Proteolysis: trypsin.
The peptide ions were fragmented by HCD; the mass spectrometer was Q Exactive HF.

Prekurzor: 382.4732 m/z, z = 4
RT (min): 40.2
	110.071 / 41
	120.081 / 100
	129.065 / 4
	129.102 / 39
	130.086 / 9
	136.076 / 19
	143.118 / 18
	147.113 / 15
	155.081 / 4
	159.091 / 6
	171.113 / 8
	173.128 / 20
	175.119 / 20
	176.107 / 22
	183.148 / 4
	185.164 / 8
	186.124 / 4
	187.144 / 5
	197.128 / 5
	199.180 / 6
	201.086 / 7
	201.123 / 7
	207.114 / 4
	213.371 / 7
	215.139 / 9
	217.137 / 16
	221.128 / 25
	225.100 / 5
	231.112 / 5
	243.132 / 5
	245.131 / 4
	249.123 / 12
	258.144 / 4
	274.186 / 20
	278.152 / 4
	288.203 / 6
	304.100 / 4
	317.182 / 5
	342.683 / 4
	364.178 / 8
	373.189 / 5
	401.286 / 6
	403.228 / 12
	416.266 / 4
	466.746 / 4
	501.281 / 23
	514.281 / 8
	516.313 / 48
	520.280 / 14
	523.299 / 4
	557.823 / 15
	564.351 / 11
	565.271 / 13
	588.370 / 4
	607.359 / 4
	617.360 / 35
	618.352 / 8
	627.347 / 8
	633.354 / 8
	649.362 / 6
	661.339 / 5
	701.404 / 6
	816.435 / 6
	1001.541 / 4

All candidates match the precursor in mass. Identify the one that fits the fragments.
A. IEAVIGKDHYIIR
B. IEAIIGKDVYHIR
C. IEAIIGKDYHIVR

A fits best.

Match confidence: 99%
Explained peaks:
110.071,imm. H
136.076,imm. Y
175.119,y1
215.139,a2
243.132,b2
288.203,y2
401.286,y3
501.281,y8(2+)
557.823,y9(2+)
564.351,y4
607.359,y10(2+)
701.404,y5
816.435,y6
1001.541,y8